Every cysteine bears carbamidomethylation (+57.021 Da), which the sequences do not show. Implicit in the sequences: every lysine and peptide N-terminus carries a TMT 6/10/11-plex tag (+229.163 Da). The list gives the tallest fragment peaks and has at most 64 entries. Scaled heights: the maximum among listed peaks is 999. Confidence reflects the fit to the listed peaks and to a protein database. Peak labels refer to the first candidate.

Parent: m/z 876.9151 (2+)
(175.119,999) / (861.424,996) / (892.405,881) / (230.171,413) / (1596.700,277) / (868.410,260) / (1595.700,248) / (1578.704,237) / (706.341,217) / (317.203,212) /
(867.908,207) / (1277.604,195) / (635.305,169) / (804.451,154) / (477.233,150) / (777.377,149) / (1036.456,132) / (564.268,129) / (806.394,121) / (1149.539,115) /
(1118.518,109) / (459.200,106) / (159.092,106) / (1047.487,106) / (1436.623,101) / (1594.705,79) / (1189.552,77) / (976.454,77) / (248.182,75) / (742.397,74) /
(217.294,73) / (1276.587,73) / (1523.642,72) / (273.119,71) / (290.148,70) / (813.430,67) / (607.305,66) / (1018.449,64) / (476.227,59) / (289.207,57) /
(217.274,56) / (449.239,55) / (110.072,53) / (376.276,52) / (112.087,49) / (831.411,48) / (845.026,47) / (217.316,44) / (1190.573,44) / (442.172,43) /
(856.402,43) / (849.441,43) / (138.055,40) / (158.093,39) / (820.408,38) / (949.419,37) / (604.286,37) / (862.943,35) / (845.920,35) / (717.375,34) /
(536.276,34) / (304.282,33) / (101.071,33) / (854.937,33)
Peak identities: y1 = 175.119 | y2 = 290.148 | y3 = 476.227 | y4 = 604.286 | y5 = 717.375 | y7 = 861.424 | y8 = 976.454 | y9 = 1047.487 | y10 = 1118.518 | y11 = 1189.552 | y12 = 1276.587 | y13 = 1436.623 | b1 = 317.203 | b2 = 477.233 | b3 = 564.268 | b4 = 635.305 | b5 = 706.341 | b6 = 777.377 | b7 = 892.405 | b8 = 949.419 | b9 = 1036.456 | b10 = 1149.539 | b11 = 1277.604 | b13 = 1578.704 | y1-NH3 = 158.093 | y2-NH3 = 273.119 | y3-NH3 = 459.200 | b9-H2O = 1018.449 | a1 = 289.207 | a2 = 449.239 | a3 = 536.276 | a4 = 607.305 | precursor-H2O^2+ = 867.908 | precursor-NH3^2+ = 868.410 | imm. Q = 101.071 | imm. R-NH3 = 112.087 | imm. W = 159.092 | intact tag = 230.171
Match: SCSAAADGSLQWDR
Conf.: very strong
Chemical formula: C69[13C]4H114N21[15N]O26S | Calculated mass: 1751.8100 Da | Precursor error: +3.2 ppm | Backbone bonds with an ion: 13 of 13 | Order not fixed by the main ion series: none

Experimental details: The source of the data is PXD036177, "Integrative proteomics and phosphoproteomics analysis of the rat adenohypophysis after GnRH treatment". Sample species: Rattus norvegicus. The sample: material: adenohypophysis; multiplexed conditions: negative control and GnRH (gonadorelin) treated. The digestion used trypsin. Acquisition: HCD on Q Exactive HF.